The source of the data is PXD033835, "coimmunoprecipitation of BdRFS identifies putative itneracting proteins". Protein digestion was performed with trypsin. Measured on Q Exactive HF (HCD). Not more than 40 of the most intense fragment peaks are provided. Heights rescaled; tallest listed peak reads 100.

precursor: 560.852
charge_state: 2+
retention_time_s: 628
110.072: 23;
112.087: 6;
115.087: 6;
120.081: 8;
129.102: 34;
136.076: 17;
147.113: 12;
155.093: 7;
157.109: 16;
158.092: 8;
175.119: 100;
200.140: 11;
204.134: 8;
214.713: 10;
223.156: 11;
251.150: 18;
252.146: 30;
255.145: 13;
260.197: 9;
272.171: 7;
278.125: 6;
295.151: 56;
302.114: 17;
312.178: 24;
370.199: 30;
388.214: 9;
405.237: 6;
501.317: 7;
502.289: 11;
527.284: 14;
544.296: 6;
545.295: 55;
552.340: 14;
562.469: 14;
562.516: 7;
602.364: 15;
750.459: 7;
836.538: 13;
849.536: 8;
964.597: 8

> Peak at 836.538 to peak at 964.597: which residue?
The gap comes to 128.059. The residue that fits is glutamine (Q), residue mass 128.059.

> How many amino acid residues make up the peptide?
10 amino acid residues.

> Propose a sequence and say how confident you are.
RQPLAALVPR 99%

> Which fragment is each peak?
y1 175.119, y1-H2O 157.109, prec-NH3++ 552.340, y2-NH3 255.145, y8 836.538, y9 964.597, b8 849.536, y1-NH3 158.092, b7 750.459, y2 272.171, imm R-NH3 112.087

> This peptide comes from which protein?
Large ribosomal subunit protein uL13c (LOC100835720, I1HRK1), residues 49 to 58.

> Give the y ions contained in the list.
y1, y2, y8 and y9.

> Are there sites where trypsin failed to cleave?
missed=1; after R1.

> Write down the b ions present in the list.
b7 and b8.